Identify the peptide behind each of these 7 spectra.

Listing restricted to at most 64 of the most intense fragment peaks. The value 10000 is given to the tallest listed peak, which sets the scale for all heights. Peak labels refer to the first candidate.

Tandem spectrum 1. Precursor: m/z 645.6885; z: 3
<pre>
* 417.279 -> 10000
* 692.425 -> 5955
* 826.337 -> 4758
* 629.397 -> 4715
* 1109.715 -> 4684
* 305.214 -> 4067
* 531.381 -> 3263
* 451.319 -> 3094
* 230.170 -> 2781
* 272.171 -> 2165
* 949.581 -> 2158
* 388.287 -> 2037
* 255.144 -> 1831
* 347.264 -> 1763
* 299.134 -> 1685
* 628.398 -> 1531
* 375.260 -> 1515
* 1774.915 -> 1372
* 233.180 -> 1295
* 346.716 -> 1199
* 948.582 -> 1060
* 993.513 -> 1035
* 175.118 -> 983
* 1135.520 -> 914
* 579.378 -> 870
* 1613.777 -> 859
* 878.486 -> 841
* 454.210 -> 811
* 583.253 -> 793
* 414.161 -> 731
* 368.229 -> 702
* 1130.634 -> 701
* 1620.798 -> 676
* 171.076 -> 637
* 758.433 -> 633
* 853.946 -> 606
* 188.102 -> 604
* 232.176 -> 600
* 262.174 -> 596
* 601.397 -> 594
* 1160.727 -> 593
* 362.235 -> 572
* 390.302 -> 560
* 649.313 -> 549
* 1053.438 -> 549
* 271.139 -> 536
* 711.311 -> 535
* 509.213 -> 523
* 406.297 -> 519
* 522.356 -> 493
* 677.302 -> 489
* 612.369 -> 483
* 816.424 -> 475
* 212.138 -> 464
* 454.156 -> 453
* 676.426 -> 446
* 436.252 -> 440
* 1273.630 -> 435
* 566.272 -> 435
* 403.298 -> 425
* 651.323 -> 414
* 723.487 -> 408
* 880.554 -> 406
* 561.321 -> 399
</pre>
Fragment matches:
m/z 305.214: whole tag
m/z 451.319: y(1)
m/z 454.210: b(1)
m/z 583.253: b(2)
m/z 711.311: b(3)
m/z 826.337: b(4)
m/z 1109.715: y(4)
Possible identities:
* [+304.2071]-C[+45.9877]EQDPEK[+304.2071]K[+304.2071]: 90%

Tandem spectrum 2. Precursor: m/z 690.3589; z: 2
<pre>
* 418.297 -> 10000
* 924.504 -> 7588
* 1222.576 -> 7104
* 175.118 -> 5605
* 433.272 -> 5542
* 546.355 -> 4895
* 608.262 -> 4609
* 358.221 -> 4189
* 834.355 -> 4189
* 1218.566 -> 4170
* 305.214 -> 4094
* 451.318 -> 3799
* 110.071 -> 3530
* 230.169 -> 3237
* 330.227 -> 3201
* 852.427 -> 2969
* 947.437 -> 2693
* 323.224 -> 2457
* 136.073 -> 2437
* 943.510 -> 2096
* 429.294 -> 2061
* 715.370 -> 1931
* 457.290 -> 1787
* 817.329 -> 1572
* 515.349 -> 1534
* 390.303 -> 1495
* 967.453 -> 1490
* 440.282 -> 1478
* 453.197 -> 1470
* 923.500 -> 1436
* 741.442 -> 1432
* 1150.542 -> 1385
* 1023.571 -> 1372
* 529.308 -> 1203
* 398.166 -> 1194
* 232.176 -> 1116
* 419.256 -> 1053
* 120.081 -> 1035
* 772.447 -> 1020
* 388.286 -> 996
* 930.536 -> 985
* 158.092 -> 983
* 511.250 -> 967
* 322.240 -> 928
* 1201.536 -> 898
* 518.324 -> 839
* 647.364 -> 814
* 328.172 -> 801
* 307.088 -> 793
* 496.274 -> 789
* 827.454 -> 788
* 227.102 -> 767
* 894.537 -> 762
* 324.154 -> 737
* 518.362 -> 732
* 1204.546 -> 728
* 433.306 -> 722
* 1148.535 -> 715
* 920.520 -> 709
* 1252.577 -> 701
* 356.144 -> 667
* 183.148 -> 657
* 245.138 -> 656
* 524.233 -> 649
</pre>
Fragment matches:
m/z 158.092: y(1)-NH3
m/z 175.118: y(1)
m/z 305.214: whole tag
m/z 307.088: y(2)-NH3
m/z 398.166: int PEGN
m/z 433.272: b(1)
m/z 511.250: int PEGNI
m/z 518.362: a(2)
m/z 546.355: b(2)
m/z 608.262: y(5)
m/z 772.447: b(4)
m/z 817.329: y(7)-NH3
m/z 834.355: y(7)
m/z 943.510: b(6)
m/z 947.437: y(8)
Possible identities:
* [+304.2071]-QLPEGNIC[+45.9877]R: 90%

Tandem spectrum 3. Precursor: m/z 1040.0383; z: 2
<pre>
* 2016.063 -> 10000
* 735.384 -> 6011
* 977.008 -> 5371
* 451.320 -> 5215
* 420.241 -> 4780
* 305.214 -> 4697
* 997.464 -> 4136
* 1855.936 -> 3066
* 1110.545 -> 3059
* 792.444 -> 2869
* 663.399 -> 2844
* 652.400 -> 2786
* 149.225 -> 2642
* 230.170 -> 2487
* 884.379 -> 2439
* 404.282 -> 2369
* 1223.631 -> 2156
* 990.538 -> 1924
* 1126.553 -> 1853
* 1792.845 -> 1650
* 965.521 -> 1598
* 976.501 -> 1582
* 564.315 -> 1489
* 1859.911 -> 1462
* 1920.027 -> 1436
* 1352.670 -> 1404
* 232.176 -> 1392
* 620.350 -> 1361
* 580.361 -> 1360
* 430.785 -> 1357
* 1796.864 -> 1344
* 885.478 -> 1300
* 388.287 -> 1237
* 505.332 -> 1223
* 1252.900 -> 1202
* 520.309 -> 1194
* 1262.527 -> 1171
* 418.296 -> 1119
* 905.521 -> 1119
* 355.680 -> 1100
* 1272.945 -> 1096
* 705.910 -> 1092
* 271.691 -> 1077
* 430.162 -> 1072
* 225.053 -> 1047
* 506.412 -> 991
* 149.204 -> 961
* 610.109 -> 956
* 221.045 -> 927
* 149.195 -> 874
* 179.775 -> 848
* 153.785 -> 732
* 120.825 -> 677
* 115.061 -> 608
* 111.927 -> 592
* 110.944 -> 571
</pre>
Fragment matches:
m/z 305.214: whole tag
m/z 420.241: b(1)
m/z 451.320: y(1)
m/z 580.361: y(2)
m/z 620.350: b(3)
m/z 663.399: y(3)-CH4SO
m/z 735.384: b(4)
m/z 792.444: y(4)-CH4SO
m/z 884.379: b(5)
m/z 905.521: y(5)-CH4SO
m/z 997.464: b(6)
m/z 1110.545: b(7)
m/z 1223.631: b(8)
m/z 1352.670: b(9)
Possible identities:
* [+304.2071]-DVTDC[+45.9877]LLIEM[+15.9949]EK[+304.2071]: 90%

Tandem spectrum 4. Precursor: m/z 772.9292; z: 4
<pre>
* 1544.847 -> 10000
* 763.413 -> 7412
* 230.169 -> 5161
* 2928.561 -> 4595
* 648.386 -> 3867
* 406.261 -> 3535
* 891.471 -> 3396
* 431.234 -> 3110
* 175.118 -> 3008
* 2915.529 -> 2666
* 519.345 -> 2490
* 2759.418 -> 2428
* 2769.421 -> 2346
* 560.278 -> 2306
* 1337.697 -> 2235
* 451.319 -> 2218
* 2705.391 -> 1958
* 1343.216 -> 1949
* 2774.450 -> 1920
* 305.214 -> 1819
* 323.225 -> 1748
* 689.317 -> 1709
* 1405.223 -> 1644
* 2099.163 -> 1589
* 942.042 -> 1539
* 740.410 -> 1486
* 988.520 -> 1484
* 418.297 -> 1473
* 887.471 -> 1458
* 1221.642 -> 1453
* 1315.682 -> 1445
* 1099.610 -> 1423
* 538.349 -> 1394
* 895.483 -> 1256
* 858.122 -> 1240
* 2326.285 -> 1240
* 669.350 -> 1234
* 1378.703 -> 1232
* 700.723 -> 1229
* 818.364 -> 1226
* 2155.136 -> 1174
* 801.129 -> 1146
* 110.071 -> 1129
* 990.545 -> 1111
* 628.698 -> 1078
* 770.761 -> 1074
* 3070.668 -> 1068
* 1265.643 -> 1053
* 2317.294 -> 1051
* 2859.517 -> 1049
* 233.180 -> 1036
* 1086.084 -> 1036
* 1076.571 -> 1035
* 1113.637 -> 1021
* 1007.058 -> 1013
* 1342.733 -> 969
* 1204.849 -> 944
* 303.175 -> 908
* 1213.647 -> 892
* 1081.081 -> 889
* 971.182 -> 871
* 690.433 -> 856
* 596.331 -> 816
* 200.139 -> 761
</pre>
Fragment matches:
m/z 175.118: y(1)
m/z 303.175: y(2)
m/z 305.214: whole tag
m/z 406.261: b(1)
m/z 431.234: y(3)
m/z 519.345: b(2)
m/z 560.278: y(4)
m/z 648.386: b(3)
m/z 669.350: y(8)^2+
m/z 689.317: y(5)
m/z 763.413: b(4)
m/z 818.364: y(6)
m/z 891.471: b(5)
m/z 942.042: y(10)^2+
m/z 990.545: b(6)
m/z 1099.610: y(13)^2+
m/z 1337.697: y(8)
m/z 1544.847: p^2+
m/z 2099.163: y(12)
m/z 2326.285: y(14)
Possible identities:
* [TMTpro]-TLEDQVSELK[TMTpro]SK[TMTpro]EEEQQR: 99%

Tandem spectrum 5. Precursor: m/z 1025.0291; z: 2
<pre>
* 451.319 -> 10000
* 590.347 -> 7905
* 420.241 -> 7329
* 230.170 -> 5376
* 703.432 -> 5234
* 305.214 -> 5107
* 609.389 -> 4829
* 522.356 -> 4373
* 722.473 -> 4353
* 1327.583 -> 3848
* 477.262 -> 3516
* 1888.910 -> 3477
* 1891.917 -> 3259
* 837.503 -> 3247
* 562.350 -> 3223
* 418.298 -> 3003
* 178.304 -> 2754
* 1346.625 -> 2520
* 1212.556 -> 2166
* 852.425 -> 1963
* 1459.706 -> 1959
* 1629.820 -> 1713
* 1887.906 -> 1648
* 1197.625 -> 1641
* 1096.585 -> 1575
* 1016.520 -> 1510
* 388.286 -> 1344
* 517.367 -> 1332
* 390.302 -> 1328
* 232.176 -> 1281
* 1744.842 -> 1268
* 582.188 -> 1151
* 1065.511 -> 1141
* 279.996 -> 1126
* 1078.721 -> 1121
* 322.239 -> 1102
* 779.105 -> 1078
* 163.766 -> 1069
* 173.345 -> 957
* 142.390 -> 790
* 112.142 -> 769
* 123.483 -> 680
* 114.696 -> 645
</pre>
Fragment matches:
m/z 305.214: whole tag
m/z 420.241: b(1)
m/z 451.319: y(1)
m/z 477.262: b(2)
m/z 522.356: y(2)
m/z 562.350: a(3)
m/z 590.347: b(3)
m/z 609.389: y(3)
m/z 703.432: b(4)
m/z 722.473: y(4)
m/z 837.503: y(5)
m/z 852.425: b(5)
m/z 1016.520: p-NH3^2+
m/z 1096.585: y(8)
m/z 1197.625: y(9)
m/z 1212.556: b(9)
m/z 1327.583: b(10)
m/z 1346.625: y(10)
m/z 1459.706: y(11)
m/z 1629.820: y(13)
Possible identities:
* [+304.2071]-DGLLC[+45.9877]TGSDDLSAK[+304.2071]: 90%

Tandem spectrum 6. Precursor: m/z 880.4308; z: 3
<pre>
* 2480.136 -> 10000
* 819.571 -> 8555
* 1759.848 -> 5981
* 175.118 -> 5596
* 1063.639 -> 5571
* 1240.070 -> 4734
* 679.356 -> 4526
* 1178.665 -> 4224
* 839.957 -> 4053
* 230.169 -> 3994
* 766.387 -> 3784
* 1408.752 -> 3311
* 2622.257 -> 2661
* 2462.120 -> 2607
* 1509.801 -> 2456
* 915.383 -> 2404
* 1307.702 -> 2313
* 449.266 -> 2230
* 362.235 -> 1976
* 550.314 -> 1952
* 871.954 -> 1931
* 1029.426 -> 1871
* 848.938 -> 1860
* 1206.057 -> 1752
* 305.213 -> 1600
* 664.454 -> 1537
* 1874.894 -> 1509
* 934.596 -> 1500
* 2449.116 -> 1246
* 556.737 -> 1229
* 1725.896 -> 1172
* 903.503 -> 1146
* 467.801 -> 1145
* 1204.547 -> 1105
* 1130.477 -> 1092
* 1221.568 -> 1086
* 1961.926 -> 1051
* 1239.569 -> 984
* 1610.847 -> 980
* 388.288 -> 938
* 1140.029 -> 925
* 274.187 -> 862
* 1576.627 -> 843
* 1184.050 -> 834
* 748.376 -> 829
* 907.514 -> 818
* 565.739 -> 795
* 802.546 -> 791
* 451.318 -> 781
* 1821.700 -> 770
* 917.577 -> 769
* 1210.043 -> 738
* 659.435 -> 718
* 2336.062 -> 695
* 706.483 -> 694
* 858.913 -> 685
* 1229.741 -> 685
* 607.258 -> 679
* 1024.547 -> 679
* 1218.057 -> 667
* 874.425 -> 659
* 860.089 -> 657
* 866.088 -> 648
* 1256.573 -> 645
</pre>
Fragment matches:
m/z 175.118: y(1)
m/z 274.187: y(2)
m/z 305.213: whole tag
m/z 362.235: b(1)
m/z 449.266: b(2)
m/z 467.801: y(5)^2+
m/z 550.314: b(3)
m/z 679.356: b(4)
m/z 706.483: y(3)
m/z 748.376: b(5)-H2O
m/z 766.387: b(5)
m/z 802.546: y(4)-NH3
m/z 819.571: y(4)
m/z 874.425: p-H2O^3+
m/z 915.383: b(6)
m/z 917.577: y(5)-NH3
m/z 934.596: y(5)
m/z 1029.426: b(7)
m/z 1063.639: y(6)
m/z 1130.477: b(8)
m/z 1178.665: y(7)
m/z 1307.702: y(8)
m/z 1408.752: y(9)
m/z 1509.801: y(10)
m/z 1576.627: b(12)
m/z 1610.847: y(11)
Possible identities:
* [+304.2071]-GSTESC[+45.9877]NTTTEDEDLK[+304.2071]VR: 90%

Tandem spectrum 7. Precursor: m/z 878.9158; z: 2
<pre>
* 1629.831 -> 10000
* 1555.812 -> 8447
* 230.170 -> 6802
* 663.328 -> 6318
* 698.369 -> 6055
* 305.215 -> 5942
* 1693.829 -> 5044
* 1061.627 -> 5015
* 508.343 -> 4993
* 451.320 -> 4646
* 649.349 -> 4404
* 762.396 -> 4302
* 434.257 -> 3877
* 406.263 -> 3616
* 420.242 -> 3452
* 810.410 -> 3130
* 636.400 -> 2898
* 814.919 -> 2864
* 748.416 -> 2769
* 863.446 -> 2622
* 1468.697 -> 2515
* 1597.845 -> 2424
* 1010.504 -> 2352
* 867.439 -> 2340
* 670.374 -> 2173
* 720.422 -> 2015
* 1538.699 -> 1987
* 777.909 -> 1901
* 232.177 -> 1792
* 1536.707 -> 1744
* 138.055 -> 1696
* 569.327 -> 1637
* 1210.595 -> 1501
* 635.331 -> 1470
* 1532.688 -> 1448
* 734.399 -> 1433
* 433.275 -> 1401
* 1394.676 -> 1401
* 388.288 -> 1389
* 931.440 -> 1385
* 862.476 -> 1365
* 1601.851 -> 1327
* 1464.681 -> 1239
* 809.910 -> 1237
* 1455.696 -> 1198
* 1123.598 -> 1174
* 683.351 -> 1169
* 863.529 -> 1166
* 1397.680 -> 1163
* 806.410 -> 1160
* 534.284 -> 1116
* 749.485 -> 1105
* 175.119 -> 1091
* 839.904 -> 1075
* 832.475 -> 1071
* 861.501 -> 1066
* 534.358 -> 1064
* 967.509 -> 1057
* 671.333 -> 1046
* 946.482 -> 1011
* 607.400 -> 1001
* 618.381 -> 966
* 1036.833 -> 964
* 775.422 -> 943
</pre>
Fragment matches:
m/z 305.215: whole tag
m/z 420.242: b(1)
m/z 451.320: y(1)
m/z 534.284: b(2)
m/z 534.358: y(2)-CH4SO
m/z 635.331: a(3)
m/z 663.328: b(3)
m/z 683.351: y(3)-CH4SO
m/z 734.399: a(4)
m/z 762.396: b(4)
m/z 863.446: b(5)
m/z 931.440: y(5)-CH4SO
m/z 946.482: b(6)-CH4SO
Possible identities:
* [+304.2071]-DNEVTM[+15.9949]C[+45.9877]M[+15.9949]K[+304.2071]: 90%

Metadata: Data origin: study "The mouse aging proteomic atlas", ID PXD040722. Species: Mus musculus. Proteins were proteolysed with trypsin. Acquisition was done on Orbitrap Fusion Lumos.